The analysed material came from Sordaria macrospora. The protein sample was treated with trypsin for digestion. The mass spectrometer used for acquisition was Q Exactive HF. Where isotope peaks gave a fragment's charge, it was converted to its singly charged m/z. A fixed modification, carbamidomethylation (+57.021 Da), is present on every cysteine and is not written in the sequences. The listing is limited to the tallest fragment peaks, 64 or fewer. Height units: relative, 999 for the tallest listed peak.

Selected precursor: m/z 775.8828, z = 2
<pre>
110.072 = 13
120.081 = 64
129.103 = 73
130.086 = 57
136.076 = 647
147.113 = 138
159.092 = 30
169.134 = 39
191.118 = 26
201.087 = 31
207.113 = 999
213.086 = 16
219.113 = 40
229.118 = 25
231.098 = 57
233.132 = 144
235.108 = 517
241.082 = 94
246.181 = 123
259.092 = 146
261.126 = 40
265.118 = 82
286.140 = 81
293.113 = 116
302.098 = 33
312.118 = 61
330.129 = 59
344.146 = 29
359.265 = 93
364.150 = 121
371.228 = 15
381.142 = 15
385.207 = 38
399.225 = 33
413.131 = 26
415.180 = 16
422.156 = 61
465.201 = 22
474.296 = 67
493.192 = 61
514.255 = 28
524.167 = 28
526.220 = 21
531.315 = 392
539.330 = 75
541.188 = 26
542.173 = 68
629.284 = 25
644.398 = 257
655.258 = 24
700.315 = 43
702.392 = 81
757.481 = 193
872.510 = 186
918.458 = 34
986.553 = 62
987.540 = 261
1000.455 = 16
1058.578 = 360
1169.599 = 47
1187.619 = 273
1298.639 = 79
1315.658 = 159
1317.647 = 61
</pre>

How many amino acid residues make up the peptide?
A total of 14 residues.

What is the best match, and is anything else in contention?
AYEEAN(+0.98)DLLGDIVK (very strong)

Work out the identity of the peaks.
y1	147.113
y2	246.181
y3	359.265
y4	474.296
y5	531.315
y6	644.398
y7	757.481
y8	872.510
y9	987.540
y10	1058.578
y11	1187.619
b2	235.108
b3	364.150
b4	493.192
y1-H2O	129.103
y1-NH3	130.086
y11-H2O	1169.599
y12-H2O	1298.639
a2	207.113
a4	465.201
int. EA	201.087
int. DL	229.118
int. EE-CO	231.098
int. EE-H2O	241.082
int. EE	259.092
int. YE-CO	265.118
int. LGD	286.140
int. YE	293.113
int. AN(+0.98)D	302.098
int. EEA-H2O	312.118
int. EEA	330.129
int. N(+0.98)DL	344.146
int. GDIV	385.207
int. DLLG	399.225
int. AN(+0.98)DL	415.180
int. YEE	422.156
Imm-Y	136.076